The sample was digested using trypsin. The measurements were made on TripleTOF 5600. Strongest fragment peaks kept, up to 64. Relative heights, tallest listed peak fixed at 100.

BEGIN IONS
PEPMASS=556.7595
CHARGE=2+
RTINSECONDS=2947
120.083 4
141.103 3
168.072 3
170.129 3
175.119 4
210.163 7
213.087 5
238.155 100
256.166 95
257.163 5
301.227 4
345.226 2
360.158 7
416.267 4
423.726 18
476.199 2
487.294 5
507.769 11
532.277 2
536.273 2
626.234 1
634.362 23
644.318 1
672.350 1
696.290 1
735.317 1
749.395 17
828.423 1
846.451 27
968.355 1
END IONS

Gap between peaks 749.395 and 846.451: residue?
Measured gap 97.056 versus residue mass 97.053: a match to proline (P).

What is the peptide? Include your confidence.
S(+79.97)VPDFAAAVR - high

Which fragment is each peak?
120.083 [immonium F], 175.119 [y(1)], 257.163 [y(2)-17], 345.226 [y(3)], 360.158 [internal-PDF], 416.267 [y(4)], 423.726 [y(8)^2], 487.294 [y(5)], 507.769 [p-98^2], 626.234 [b(5)], 634.362 [y(6)], 749.395 [y(7)], 828.423 [y(8)-18], 846.451 [y(8)]

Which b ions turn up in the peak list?
b5.